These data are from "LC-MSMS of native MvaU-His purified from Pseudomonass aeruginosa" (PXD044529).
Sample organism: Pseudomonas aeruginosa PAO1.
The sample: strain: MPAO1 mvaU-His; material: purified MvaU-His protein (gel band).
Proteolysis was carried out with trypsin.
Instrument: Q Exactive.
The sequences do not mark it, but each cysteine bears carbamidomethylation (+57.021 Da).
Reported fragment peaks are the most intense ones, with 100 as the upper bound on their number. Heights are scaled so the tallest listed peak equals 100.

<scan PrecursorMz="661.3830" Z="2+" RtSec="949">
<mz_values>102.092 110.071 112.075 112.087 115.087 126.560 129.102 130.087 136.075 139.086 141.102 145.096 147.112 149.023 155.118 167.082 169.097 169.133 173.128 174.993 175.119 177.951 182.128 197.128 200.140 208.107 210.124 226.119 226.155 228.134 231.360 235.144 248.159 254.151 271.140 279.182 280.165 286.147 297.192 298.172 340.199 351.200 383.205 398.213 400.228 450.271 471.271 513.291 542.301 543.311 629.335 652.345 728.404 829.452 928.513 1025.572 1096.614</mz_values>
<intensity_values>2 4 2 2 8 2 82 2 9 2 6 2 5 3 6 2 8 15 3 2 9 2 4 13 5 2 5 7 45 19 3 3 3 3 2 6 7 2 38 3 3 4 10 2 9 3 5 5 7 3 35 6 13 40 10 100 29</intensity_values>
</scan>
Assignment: PKAPVTVSAAPQR (almost certain)
Mods: none | Calculated monoisotopic mass: 1320.7514 Da | Precursor error: +0.0 ppm | Termini: one end was not made by the enzyme
Ion assignments: {"112.087": "immonium R-NH3", "141.102": "int(AP-CO)", "169.097": "int(AP)", "169.133": "int(PV-CO)", "175.119": "y1", "197.128": "int(PV)", "200.140": "int(KA)", "226.119": "int(PQ)", "226.155": "b2", "279.182": "b3-H2O", "280.165": "b3-NH3", "286.147": "y2-NH3", "297.192": "b3", "383.205": "y3-NH3", "400.228": "y3", "471.271": "y4", "513.291": "y10++", "542.301": "y5", "629.335": "y6", "728.404": "y7", "829.452": "y8", "928.513": "y9", "1025.572": "y10", "1096.614": "y11"}